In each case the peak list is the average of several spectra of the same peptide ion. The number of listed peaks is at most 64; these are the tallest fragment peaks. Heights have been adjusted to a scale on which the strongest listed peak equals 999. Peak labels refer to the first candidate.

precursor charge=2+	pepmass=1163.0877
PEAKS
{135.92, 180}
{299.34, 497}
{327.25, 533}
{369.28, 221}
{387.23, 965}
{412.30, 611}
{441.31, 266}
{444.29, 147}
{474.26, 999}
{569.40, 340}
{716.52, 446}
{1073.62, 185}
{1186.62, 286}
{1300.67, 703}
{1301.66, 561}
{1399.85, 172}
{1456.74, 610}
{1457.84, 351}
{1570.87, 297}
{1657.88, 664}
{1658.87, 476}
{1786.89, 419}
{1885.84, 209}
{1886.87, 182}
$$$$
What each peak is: 299.34 a_4; 327.25 b_4; 369.28 y_3-H2O; 387.23 y_3; 412.30 a_5; 474.26 y_4; 569.40 y_5-H2O; 716.52 y_6; 1186.62 y_10; 1300.67 y_11; 1301.66 y_11 isotope; 1399.85 y_12; 1456.74 y_13; 1457.84 y_13 isotope; 1570.87 y_14; 1657.88 y_15; 1658.87 y_15 isotope; 1786.89 y_16; 1885.84 y_17; 1886.87 y_17 isotope
Call: VAGVLVESNGVNNDLQELSPDR - 0.99
Mods: none; Calculated monoisotopic mass: 2324.1608 Da; Cleavages seen: 12 of 21; Order not shown by the fragments: V1-V4, N13-Q16, E17-L18, P20-R22

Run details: Material from Zea mays was analysed. Note that fragmentation was by HCD. Fragment masses are of low resolution, good to about 0.5 m/z.